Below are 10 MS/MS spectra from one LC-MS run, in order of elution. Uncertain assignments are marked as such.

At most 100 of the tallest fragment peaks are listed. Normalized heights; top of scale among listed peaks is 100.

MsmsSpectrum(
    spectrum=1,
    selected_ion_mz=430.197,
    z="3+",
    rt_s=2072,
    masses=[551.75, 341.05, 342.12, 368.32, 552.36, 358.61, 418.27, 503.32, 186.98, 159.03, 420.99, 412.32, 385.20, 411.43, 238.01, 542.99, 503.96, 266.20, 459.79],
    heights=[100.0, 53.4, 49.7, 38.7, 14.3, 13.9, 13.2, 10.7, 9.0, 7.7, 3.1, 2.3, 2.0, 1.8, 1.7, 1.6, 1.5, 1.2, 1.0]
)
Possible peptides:
1) DAPSNDDANKNK, 90%
Chemical formula: C50H81N17O23
Matched intensity: 55%
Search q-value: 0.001
Taxon: Trichonephila clavipes
Interpreted peaks: 159.03 [a2]; 186.98 [b2]; 358.61 [b7^2]; 368.32 [y10^3]; 503.32 [y4]; 551.75 [y10^2]

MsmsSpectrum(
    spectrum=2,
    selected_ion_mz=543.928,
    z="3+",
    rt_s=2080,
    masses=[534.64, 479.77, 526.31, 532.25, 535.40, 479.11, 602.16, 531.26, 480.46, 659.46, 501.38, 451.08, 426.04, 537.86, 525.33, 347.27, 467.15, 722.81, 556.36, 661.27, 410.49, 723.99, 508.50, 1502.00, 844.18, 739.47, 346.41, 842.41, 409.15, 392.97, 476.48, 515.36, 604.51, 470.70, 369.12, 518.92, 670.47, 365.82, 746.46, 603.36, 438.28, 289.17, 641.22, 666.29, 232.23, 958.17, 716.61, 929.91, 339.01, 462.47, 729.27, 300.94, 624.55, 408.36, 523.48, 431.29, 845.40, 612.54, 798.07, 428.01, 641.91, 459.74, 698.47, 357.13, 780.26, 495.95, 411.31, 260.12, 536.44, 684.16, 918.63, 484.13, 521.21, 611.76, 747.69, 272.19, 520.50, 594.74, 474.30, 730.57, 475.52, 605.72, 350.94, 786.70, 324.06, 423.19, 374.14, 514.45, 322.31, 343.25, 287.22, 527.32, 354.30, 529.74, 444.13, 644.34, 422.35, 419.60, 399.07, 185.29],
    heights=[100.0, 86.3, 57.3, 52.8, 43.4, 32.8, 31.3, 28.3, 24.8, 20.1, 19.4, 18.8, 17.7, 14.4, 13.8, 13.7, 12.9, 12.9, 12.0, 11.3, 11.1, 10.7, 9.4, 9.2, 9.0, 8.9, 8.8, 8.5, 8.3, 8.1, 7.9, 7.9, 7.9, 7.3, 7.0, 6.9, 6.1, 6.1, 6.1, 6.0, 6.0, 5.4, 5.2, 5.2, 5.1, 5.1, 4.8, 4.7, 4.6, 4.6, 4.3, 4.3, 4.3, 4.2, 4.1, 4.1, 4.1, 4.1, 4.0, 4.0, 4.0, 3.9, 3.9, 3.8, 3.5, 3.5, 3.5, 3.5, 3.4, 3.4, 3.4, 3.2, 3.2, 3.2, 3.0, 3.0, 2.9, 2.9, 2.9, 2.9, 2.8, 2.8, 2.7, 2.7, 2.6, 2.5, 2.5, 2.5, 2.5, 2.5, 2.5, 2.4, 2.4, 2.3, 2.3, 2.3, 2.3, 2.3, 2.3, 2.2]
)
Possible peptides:
1) GAGGGQGAGGAGGGGKGTGGGGK, 90%
Chemical formula: C62H104N26O26
Matched intensity: 13%
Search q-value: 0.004
Interpreted peaks: 467.15 [b7-H2O]; 515.36 [y7-H2O]; 525.33 [y22^3]; 537.86 [y15^2]; 556.36 [b8]; 602.16 [y17^2]; 661.27 [y8]; 670.47 [b10]; 722.81 [y20^2]; 1502.00 [y21]

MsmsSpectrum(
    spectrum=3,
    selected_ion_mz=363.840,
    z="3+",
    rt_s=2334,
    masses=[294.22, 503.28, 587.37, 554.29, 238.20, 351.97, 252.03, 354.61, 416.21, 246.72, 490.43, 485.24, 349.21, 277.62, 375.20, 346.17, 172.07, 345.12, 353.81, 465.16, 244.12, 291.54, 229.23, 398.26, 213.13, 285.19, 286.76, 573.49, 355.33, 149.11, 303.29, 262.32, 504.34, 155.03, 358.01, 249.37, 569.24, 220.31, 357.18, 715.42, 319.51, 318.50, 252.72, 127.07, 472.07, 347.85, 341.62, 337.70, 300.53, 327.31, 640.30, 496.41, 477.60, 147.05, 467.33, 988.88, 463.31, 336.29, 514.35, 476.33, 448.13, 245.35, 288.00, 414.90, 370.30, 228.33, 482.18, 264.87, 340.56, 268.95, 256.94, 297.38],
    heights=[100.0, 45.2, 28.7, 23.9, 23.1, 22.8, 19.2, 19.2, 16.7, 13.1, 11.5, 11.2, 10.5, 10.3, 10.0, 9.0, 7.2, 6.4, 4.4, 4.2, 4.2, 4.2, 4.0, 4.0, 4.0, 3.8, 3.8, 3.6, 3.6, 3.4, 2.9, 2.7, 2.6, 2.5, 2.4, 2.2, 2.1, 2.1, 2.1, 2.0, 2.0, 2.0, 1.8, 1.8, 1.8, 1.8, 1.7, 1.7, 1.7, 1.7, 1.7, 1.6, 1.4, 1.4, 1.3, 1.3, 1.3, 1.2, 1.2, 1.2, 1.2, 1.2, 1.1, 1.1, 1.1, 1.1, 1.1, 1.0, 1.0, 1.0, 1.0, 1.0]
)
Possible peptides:
1) KGDDSPDLDK, 99%
Chemical formula: C44H72N12O20
Matched intensity: 54%
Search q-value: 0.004
Taxon: Trichonephila clavipes
Interpreted peaks: 252.03 [b5^2]; 262.32 [y2]; 285.19 [y5-H2O^2]; 294.22 [y5^2]; 349.21 [b7-H2O^2]; 357.18 [y3-H2O]; 375.20 [y3]; 398.26 [b4-H2O]; 416.21 [b4]; 485.24 [b5-H2O]; 490.43 [y4]; 503.28 [b5]; 504.34 [b5 M+1]; 587.37 [y5]; 715.42 [b7]

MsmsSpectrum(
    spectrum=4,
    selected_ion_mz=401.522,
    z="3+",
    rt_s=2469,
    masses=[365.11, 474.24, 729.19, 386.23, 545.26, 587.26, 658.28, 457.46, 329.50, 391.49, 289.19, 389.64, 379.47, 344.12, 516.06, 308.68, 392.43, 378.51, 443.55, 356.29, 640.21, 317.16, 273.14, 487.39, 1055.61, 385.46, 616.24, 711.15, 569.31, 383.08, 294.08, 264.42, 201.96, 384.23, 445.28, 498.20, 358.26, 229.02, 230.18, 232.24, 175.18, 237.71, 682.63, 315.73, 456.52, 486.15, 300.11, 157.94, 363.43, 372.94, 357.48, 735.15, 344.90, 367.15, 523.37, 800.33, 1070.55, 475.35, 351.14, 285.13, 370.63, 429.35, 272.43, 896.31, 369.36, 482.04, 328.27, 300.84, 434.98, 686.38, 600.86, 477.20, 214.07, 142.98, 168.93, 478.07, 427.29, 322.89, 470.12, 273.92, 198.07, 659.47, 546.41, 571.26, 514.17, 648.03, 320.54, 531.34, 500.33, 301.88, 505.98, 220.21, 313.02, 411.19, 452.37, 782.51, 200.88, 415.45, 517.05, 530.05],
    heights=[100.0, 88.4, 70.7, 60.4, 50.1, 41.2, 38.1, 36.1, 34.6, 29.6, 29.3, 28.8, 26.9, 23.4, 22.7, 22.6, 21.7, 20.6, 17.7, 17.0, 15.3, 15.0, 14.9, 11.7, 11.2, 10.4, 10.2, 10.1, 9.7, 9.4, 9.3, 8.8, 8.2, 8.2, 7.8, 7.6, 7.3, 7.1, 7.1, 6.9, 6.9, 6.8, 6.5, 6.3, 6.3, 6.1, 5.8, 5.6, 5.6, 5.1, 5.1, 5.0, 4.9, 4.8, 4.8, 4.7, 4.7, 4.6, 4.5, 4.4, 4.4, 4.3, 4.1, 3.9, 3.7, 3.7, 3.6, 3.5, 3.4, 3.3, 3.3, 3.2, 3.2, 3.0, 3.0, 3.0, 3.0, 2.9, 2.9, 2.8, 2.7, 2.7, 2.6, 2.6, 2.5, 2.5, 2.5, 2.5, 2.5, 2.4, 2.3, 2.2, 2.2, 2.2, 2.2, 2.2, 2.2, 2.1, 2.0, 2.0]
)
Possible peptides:
1) GGDSGAAAAAANGGR, 99%
Chemical formula: C45H75N19O20
Matched intensity: 64%
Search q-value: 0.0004
Taxon: Trichonephila clavipes
Interpreted peaks: 175.18 [y1]; 232.24 [y2]; 273.14 [y6^2]; 289.19 [y3]; 294.08 [b8^2]; 308.68 [y7^2]; 317.16 [b4]; 329.50 [b9^2]; 344.12 [y8^2]; 356.29 [b10-H2O^2]; 365.11 [b10^2]; 386.23 [y4-NH3]; 443.55 [y11^2]; 445.28 [b6]; 457.46 [b12^2]; 474.24 [y5]; 475.35 [y5 M+1]; 487.39 [y12^2]; 498.20 [b7-H2O]; 516.06 [b7]; 517.05 [b7 M+1]; 545.26 [y6]; 546.41 [y6 M+1]; 569.31 [b8-H2O]; 587.26 [b8]; 616.24 [y7]; 658.28 [b9]; 659.47 [b9 M+1]; 729.19 [b10]; 800.33 [b11]

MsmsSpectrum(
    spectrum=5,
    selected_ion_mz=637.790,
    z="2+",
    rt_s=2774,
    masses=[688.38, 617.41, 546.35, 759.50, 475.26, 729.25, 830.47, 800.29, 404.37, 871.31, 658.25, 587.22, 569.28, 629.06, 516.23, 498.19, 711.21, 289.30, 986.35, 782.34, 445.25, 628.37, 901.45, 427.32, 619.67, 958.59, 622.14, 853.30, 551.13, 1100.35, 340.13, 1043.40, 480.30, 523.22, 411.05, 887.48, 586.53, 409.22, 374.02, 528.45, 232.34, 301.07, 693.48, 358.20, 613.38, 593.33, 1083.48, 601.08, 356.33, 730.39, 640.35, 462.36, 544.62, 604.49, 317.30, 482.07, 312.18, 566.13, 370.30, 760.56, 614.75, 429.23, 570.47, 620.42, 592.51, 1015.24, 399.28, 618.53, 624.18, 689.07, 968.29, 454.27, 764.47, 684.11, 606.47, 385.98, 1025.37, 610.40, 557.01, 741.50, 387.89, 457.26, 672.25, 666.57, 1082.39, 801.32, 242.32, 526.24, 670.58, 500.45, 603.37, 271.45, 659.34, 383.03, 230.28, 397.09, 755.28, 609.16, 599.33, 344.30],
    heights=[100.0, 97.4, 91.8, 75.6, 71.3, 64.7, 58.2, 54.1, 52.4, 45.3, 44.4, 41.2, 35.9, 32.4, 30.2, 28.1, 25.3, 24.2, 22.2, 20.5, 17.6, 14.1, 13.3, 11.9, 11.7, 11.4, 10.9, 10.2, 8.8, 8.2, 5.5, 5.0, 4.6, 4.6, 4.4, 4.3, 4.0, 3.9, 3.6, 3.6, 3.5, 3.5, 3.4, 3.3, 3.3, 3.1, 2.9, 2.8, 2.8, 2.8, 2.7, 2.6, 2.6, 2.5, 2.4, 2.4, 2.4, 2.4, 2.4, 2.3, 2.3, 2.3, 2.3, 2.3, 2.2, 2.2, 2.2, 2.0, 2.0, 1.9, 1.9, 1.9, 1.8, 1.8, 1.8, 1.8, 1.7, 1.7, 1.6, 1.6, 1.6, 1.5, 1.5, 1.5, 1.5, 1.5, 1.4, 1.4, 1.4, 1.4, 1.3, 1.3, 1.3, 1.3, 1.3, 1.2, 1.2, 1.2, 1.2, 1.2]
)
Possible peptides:
1) GGDSGAAAAAAADGGR, 99%
Chemical formula: C48H79N19O22
Matched intensity: 86%
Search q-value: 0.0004
Taxon: Trichonephila clavipes
Interpreted peaks: 232.34 [y2]; 289.30 [y3]; 317.30 [b4]; 374.02 [b5]; 404.37 [y4]; 427.32 [b6-H2O]; 445.25 [b6]; 475.26 [y5]; 498.19 [b7-H2O]; 516.23 [b7]; 546.35 [y6]; 569.28 [b8-H2O]; 570.47 [b8-H2O M+1]; 587.22 [b8]; 617.41 [y7]; 618.53 [y7 M+1]; 629.06 [prec-H2O^2]; 640.35 [b9-H2O]; 658.25 [b9]; 659.34 [b9 M+1]; 688.38 [y8]; 711.21 [b10-H2O]; 729.25 [b10]; 730.39 [b10 M+1]; 759.50 [y9]; 760.56 [y9 M+1]; 782.34 [b11-H2O]; 800.29 [b11]; 801.32 [b11 M+1]; 830.47 [y10]; 853.30 [b12-H2O]; 871.31 [b12]; 901.45 [y11]; 958.59 [y12]; 986.35 [b13]; 1043.40 [b14]; 1100.35 [b15]

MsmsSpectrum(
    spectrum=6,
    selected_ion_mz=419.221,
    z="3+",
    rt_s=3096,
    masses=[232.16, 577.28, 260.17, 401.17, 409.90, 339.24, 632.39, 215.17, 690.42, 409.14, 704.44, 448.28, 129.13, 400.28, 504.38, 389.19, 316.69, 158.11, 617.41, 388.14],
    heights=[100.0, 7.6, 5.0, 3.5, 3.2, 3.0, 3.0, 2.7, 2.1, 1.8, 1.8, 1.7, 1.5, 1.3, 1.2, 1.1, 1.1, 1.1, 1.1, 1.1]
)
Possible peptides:
1) GGLGGQGAGAAAAAAR, 60%
Interpreted peaks: none

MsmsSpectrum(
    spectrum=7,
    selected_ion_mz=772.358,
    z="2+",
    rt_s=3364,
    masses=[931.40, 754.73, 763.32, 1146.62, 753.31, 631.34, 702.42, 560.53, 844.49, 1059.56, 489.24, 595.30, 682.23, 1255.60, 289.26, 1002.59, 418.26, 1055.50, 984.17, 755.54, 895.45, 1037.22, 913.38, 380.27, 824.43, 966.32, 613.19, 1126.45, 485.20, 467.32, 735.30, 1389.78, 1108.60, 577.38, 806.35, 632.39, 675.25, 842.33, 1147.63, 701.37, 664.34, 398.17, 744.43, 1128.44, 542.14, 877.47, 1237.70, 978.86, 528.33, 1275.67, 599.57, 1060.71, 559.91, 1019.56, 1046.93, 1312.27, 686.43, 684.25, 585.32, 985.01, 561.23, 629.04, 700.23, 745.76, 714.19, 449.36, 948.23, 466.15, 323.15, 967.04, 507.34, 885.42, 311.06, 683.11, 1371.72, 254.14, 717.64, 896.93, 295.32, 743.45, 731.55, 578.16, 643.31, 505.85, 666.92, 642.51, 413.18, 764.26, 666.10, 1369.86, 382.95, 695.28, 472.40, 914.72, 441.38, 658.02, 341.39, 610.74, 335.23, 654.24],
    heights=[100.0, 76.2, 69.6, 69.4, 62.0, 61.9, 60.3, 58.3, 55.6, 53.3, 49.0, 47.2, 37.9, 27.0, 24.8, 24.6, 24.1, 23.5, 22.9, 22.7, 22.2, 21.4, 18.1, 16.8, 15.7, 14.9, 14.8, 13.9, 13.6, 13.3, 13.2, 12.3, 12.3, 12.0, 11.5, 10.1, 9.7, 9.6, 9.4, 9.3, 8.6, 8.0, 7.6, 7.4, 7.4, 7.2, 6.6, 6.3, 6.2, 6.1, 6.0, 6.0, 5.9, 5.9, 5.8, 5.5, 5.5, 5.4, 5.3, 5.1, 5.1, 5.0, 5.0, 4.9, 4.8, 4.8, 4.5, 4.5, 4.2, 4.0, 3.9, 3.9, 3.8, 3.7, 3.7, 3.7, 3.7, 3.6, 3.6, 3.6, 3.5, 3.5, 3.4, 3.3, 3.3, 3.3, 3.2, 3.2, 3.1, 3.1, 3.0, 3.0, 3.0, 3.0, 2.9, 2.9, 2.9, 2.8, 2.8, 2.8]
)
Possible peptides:
1) GPGGESGASAAAAAAEGGR, 99%
Chemical formula: C60H98N22O26
Matched intensity: 67%
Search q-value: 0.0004
Interpreted peaks: 289.26 [y3]; 380.27 [b5-H2O]; 398.17 [b5]; 418.26 [y4]; 467.32 [b6-H2O]; 485.20 [b6]; 489.24 [y5]; 585.32 [a8]; 595.30 [b8-H2O]; 613.19 [b8]; 631.34 [y7]; 632.39 [y7 M+1]; 666.92 [y16^2]; 682.23 [b9-H2O]; 683.11 [b9-H2O M+1]; 702.42 [y8]; 753.31 [b10-H2O]; 763.32 [prec-H2O^2]; 824.43 [b11-H2O]; 842.33 [b11]; 844.49 [y10]; 885.42 [a12]; 895.45 [b12-H2O]; 913.38 [b12]; 931.40 [y11]; 1002.59 [y12]; 1055.50 [b14]; 1059.56 [y13]; 1060.71 [y13 M+1]; 1108.60 [b15-H2O]; 1126.45 [b15]; 1146.62 [y14]; 1147.63 [y14 M+1]; 1255.60 [b16]; 1275.67 [y15]; 1371.72 [y17-H2O]; 1389.78 [y17]

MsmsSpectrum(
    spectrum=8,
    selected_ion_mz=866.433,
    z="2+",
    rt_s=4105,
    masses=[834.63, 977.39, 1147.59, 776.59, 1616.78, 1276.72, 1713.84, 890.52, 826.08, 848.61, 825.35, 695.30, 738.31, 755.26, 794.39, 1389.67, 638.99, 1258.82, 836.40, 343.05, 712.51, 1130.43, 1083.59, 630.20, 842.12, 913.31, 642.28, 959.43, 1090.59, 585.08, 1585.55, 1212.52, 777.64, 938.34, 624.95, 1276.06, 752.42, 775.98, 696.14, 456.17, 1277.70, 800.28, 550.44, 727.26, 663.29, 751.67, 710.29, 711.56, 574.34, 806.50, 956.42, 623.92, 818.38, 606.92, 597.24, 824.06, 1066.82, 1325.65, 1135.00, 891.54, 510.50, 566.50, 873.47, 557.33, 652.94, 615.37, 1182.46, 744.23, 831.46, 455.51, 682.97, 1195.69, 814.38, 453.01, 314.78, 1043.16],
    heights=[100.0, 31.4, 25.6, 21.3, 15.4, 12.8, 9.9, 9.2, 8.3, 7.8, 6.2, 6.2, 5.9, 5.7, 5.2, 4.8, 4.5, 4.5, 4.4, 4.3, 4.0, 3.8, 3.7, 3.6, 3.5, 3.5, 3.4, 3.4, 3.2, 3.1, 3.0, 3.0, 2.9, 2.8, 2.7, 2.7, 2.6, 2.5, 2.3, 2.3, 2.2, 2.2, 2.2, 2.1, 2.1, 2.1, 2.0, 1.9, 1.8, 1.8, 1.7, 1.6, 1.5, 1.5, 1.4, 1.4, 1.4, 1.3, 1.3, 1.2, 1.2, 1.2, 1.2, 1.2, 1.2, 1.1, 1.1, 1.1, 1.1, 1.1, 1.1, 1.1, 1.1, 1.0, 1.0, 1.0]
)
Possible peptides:
1) DNIIEGISNPEM[Oxidation]QKK, 98%
Chemical formula: C72H122N20O27S
Matched intensity: 46%
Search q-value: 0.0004
Taxon: Trichonephila clavipes
Interpreted peaks: 343.05 [b3]; 456.17 [b4]; 550.44 [y4]; 585.08 [b5]; 638.99 [y11^2]; 642.28 [b6]; 695.30 [y12^2]; 727.26 [a7]; 738.31 [b7-NH3]; 755.26 [b7]; 776.59 [y6]; 777.64 [y6 M+1]; 825.35 [b8-NH3]; 890.52 [y7]; 891.54 [y7 M+1]; 938.34 [b9-H2O]; 959.43 [y8-H2O]; 977.39 [y8]; 1090.59 [y9]; 1130.43 [y10-NH3]; 1147.59 [y10]; 1276.72 [y11]; 1277.70 [y11 M+1]; 1389.67 [y12]; 1585.55 [b14]; 1616.78 [y14]

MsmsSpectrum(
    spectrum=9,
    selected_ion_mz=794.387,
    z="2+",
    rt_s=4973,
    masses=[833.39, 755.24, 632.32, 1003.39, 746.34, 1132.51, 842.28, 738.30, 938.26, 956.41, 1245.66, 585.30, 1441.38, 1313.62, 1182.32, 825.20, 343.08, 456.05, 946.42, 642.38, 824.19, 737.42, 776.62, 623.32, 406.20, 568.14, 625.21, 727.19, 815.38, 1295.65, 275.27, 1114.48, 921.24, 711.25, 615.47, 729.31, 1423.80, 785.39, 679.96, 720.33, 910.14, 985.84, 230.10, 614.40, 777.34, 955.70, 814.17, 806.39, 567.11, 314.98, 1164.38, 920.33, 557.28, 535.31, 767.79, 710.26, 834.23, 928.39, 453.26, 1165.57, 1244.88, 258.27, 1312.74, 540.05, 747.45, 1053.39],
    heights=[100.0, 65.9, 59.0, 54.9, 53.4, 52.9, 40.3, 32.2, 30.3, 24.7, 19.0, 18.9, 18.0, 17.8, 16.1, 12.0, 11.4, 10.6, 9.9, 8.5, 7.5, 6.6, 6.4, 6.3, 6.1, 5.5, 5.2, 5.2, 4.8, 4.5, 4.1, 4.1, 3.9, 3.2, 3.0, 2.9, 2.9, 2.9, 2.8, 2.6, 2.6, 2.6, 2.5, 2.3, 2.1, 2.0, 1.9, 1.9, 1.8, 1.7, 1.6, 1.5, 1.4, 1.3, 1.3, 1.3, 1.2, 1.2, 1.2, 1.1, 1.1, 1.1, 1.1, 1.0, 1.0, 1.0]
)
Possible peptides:
1) DNIIEGISNPEMQK, 99%
Chemical formula: C66H110N18O25S
Matched intensity: 88%
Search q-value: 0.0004
Taxon: Trichonephila clavipes
Interpreted peaks: 230.10 [b2]; 275.27 [y2]; 343.08 [b3]; 406.20 [y3]; 456.05 [b4]; 568.14 [b5-NH3]; 585.30 [b5]; 623.32 [y11^2]; 625.21 [b6-NH3]; 632.32 [y5]; 642.38 [b6]; 679.96 [y12^2]; 729.31 [y6-NH3]; 737.42 [b7-H2O]; 738.30 [b7-NH3]; 746.34 [y6]; 747.45 [y6 M+1]; 755.24 [b7]; 785.39 [prec-H2O^2]; 815.38 [y7-H2O]; 824.19 [b8-H2O]; 825.20 [b8-NH3]; 833.39 [y7]; 834.23 [y7 M+1]; 842.28 [b8]; 946.42 [y8]; 956.41 [b9]; 1003.39 [y9]; 1114.48 [y10-H2O]; 1132.51 [y10]; 1182.32 [b11]; 1245.66 [y11]; 1295.65 [b12-H2O]; 1313.62 [b12]; 1423.80 [b13-H2O]; 1441.38 [b13]

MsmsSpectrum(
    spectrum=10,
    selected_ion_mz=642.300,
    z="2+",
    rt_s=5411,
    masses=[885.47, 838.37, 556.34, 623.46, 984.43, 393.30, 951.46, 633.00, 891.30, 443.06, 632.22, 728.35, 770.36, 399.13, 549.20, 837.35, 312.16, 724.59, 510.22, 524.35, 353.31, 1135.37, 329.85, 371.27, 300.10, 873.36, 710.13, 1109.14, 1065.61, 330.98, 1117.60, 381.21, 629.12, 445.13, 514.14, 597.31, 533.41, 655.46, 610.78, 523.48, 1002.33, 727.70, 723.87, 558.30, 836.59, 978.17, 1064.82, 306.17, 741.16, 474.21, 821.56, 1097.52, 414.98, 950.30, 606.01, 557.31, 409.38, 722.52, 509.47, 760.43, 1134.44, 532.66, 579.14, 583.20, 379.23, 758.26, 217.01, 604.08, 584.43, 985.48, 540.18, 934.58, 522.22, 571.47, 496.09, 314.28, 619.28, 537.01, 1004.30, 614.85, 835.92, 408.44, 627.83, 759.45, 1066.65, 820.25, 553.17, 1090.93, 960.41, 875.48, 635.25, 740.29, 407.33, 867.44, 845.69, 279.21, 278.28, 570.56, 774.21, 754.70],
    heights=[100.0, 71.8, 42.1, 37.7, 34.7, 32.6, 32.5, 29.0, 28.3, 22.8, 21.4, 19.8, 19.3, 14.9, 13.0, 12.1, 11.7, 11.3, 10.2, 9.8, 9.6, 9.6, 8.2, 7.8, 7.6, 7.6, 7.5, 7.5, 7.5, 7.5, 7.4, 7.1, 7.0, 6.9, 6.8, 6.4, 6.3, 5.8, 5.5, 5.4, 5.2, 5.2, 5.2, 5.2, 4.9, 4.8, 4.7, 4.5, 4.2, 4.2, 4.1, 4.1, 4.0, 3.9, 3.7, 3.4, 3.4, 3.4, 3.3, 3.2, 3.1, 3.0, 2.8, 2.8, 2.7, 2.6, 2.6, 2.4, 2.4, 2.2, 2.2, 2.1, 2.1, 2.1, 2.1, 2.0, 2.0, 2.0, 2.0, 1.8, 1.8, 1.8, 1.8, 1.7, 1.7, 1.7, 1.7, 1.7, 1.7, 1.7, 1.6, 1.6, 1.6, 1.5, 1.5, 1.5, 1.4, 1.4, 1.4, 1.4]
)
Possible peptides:
1) ADLVDDVYSMR, 99%
Chemical formula: C54H86N14O20S
Matched intensity: 43%
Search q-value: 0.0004
Interpreted peaks: 300.10 [b3]; 306.17 [y2]; 371.27 [a4]; 381.21 [b4-H2O]; 393.30 [y3]; 399.13 [b4]; 443.06 [y7^2]; 514.14 [b5]; 549.20 [y9^2]; 556.34 [y4]; 557.31 [y4 M+1]; 655.46 [y5]; 728.35 [b7]; 770.36 [y6]; 873.36 [b8-H2O]; 885.47 [y7]; 891.30 [b8]; 984.43 [y8]; 985.48 [y8 M+1]; 1097.52 [y9]

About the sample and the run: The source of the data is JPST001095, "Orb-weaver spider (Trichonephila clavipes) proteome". Source species: Trichonephila clavipes. Sample details: material: dragline silk. The sample was digested using trypsin. What were the spectra measured on? LTQ Orbitrap. Fragment masses are of low resolution, good to about 0.5 m/z.